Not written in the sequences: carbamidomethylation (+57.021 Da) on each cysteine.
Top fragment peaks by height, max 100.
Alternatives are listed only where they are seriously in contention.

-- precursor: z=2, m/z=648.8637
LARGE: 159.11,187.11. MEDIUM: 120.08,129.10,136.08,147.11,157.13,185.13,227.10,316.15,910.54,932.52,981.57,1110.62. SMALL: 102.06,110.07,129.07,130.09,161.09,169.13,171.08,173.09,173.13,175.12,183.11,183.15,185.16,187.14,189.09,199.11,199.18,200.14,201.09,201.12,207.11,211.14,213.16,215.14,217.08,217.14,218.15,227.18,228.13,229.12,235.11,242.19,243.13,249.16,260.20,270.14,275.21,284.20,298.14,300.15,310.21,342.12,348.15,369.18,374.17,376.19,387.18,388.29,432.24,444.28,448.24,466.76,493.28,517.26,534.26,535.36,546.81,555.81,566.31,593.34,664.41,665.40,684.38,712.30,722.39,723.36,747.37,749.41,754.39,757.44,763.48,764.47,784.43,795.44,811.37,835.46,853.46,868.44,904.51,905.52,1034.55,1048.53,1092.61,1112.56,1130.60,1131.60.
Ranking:
1. SVEAFVEFIKK | confident
Mods: none; Theoretical neutral mass: 1295.7125 Da; Error: +0.2 ppm; Share of listed intensity explained: 50%; Backbone bonds with an ion: 9 of 10; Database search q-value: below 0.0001
Ions assigned: {"a2": 159.11, "b2": 187.11, "y1-H2O": 129.10, "y1": 147.11, "y9": 1110.62, "Imm-F": 120.08, "y8": 981.57, "y7": 910.54, "b3": 316.15, "y6": 763.48, "Imm-E": 102.06, "y5": 664.41, "y9-H2O(2+)": 546.81, "int VE-CO": 201.12, "y1-NH3": 130.09, "y2": 275.21, "int VE": 229.12, "b4": 387.18, "int FVE": 376.19, "int EA": 201.09, "y9(2+)": 555.81, "y4": 535.36, "int VEA": 300.15, "int EA-CO": 173.09, "y9-H2O": 1092.61, "y3": 388.29, "b4-H2O": 369.18, "int IK": 242.19, "b3-H2O": 298.14, "int EAF": 348.15, "b5": 534.26}
Looks chimeric with: GHM[+15.9949]IQEVPEFPLVVSDK [z=3] - b3 342.12, y4 448.24, b6 712.30, y7 757.44, b7 811.37, y8 904.51

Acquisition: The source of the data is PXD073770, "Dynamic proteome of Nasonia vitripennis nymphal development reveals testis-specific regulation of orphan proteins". Organism(s): Nasonia vitripennis. Cleavage enzyme: trypsin. The experiment used Q Exactive HF as its mass spectrometer.